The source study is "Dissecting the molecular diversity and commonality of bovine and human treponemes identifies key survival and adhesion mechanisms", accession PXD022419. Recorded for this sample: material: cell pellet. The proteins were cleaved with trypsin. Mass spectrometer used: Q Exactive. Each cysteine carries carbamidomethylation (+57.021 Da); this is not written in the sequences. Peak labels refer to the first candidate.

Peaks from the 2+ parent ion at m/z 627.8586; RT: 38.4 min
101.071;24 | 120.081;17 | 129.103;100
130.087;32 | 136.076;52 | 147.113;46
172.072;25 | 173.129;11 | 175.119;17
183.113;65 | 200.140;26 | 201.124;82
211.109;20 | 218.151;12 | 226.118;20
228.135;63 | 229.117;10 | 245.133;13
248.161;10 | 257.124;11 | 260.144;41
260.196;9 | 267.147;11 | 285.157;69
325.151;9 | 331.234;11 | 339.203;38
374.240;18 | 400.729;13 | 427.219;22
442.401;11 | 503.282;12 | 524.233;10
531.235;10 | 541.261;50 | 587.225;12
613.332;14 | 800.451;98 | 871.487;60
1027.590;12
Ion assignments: {"y1 +K": 147.113, "y2 +I": 260.196, "y3 +N": 374.240, "y4 +E": 503.282, "y7 +PTV": 800.451, "y7²⁺": 400.729, "y8 +A": 871.487, "b2 +LN": 228.135, "b3 +G": 285.157, "y1-H2O": 129.103, "y1-NH3": 130.087, "b2-NH3": 211.109, "b3-H2O": 267.147, "a2": 200.140, "internal-NG": 172.072, "internal-TV-CO": 173.129, "internal-TV-H2O": 183.113, "internal-TV": 201.124, "internal-VE": 229.117, "internal-PTVE": 427.219, "internal-PTVEN": 541.261}
Peptide call: LNGVAPTVENIK
Chance of being right: 0.99
Elemental formula: C55H95N15O18
Monoisotopic mass: 1253.6980 Da
Precursor error: +3.7 ppm
Intensity explained: 71%
Cleavages seen: 8 of 11
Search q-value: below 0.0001